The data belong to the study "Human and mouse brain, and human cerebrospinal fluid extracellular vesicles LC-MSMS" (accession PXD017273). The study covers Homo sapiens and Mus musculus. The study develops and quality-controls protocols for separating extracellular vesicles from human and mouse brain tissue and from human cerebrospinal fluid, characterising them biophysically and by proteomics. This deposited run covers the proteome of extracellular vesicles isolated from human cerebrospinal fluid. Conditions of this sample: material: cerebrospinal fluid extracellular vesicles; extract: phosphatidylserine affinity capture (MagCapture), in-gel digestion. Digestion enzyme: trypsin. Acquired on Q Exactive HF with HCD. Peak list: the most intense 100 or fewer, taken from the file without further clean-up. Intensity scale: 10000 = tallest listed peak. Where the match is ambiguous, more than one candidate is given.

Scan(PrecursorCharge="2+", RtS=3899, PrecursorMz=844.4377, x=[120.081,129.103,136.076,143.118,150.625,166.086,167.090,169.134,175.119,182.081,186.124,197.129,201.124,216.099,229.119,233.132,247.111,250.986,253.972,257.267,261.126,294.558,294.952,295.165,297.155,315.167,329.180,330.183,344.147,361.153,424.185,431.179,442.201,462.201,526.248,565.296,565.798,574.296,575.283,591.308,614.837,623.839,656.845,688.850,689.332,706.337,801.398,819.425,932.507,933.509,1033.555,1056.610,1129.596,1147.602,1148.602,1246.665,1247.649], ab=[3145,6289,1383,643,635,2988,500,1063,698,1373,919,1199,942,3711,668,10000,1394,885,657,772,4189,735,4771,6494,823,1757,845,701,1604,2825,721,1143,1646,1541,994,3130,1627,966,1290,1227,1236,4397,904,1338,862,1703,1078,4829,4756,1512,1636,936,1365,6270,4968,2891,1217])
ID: KFSLDDLLTNVM(ox)LY 0.99
Chemical formula: C77H122N16O24S
Calculated monoisotopic mass: 1686.8539 Da
Mass error: +4.1 ppm
Intensity explained: 74%
Protein: Epoxide hydrolase 1 (EPHX1, P07099)
Taxon: Homo sapiens
Measured neutral mass: 1686.861 Da
Cleavage: one end was not made by the enzyme
Explained peaks: 120.081 F immonium | 136.076 Y immonium | 182.081 y1 | 201.124 int. SL | 216.099 int. TN | 229.119 int. LD | 233.132 int. M(ox)L-CO | 247.111 int. VM(ox) | 261.126 int. M(ox)L | 295.165 y2 | 297.155 int. TNV-H2O | 315.167 int. TNV | 329.180 int. LTN | 344.147 int. LDD | 361.153 int. NVM(ox) | 431.179 int. SLDD | 442.201 y3 | 462.201 int. TNVM(ox) | 565.296 b10-H2O++ | 565.798 b10-H2O++ isotope | 574.296 b10++ | 591.308 b5 | 614.837 b11-H2O++ | 623.839 b11++ | 688.850 b12-NH3++ | 706.337 b6 | 819.425 b7 | 932.507 b8 | 933.509 b8 isotope | 1033.555 b9 | 1129.596 b10-H2O | 1147.602 b10 | 1148.602 b10 isotope | 1246.665 b11